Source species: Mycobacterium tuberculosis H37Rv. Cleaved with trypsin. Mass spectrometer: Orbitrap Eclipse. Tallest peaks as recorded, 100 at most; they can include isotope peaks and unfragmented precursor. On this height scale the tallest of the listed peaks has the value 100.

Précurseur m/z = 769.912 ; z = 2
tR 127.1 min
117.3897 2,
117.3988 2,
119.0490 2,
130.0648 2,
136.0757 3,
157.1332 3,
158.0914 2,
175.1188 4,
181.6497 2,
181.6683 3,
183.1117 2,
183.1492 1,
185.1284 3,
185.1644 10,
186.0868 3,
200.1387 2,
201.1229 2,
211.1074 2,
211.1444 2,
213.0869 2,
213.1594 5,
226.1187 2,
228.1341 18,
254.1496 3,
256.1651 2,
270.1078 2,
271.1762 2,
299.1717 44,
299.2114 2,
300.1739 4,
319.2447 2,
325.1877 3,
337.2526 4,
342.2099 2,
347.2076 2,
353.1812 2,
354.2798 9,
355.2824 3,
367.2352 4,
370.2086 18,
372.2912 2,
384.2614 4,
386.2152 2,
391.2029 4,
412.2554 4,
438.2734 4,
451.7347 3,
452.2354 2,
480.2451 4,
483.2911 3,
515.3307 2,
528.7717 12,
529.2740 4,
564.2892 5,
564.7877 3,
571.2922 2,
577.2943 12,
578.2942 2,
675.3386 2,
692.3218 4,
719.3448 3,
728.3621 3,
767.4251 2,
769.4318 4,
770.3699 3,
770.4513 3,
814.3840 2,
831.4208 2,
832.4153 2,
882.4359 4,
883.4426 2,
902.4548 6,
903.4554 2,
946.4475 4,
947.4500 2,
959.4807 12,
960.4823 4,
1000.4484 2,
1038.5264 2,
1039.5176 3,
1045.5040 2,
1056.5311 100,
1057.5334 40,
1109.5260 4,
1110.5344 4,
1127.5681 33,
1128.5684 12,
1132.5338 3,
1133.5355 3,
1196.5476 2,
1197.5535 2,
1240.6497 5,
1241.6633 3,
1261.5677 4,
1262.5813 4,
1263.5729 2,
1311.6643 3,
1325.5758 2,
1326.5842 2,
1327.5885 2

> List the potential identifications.
INAIAPGPIDTEATR - near certain

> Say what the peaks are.
- 175.1188: y1+
- 347.2076: y3+
- 577.2943: y5+
- 692.3218: y6+
- 902.4548: y8+
- 451.7347: y8++
- 959.4807: y9+
- 480.2451: y9++
- 1056.5311: y10+
- 528.7717: y10++
- 1127.5681: y11+
- 564.2892: y11++
- 1240.6497: y12+
- 228.1341: b2+
- 299.1717: b3+
- 412.2554: b4+
- 483.2911: b5+
- 158.0914: y1-NH3+
- 1038.5264: y10-H2O+
- 1110.5344: y11-NH3+
- 211.1074: b2-NH3+
- 200.1387: a2+
- 271.1762: a3+
- 384.2614: a4+
- 157.1332: int. AI-CO
- 183.1492: int. PI-CO
- 185.1284: int. AI
- 186.0868: int. NA
- 211.1444: int. PI
- 226.1187: int. APG
- 256.1651: int. AIA
- 370.2086: int. NAIA
- 300.1739: b3+ isotope
- 452.2354: y8++ isotope
- 529.2740: y10++ isotope
- 564.7877: y11++ isotope
- 578.2942: y5+ isotope
- 903.4554: y8+ isotope
- 960.4823: y9+ isotope
- 1057.5334: y10+ isotope
- 1128.5684: y11+ isotope
- 1241.6633: y12+ isotope

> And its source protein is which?
Uncharacterized oxidoreductase Rv0769 (Rv0769, P9WGQ9), residues 178 to 192.